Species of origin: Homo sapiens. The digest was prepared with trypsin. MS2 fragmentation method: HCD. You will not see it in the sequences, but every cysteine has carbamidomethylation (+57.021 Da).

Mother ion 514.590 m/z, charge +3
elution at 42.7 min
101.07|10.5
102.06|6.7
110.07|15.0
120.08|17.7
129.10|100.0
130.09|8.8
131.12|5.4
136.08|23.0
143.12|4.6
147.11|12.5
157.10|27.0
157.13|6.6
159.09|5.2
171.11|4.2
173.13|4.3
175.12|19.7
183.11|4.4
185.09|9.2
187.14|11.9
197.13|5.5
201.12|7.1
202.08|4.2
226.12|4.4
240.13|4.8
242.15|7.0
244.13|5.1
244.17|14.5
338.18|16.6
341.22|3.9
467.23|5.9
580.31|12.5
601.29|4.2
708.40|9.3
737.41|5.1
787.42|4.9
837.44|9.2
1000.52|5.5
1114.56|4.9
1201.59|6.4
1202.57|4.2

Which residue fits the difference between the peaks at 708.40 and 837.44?
The gap comes to 129.04. The residue that fits is glutamate (E), residue mass 129.04.

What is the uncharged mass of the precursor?
Neutral mass = 3 × (m/z − 1.00728) = 1540.748 Da.

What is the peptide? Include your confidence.
GVSPSNYEKLEYR 99%

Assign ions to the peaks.
imm(E) at 102.06, a2 at 129.10, imm(Y) at 136.08, b2 at 157.10, y1 at 175.12, internal-SP at 185.09, internal-SN at 202.08, b3-H2O at 226.12, b3 at 244.13, y2 at 338.18, y3 at 467.23, y4 at 580.31, y9(2+) at 601.29, y5 at 708.40, y6 at 837.44, y7 at 1000.52, y8 at 1114.56, y9 at 1201.59

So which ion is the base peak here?
m/z 129.10 is labelled a2, which refers to the first 2 residues (GV), charge 1+, minus CO.

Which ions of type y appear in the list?
y1, y2, y3, y4, y5, y6, y7, y8 and y9.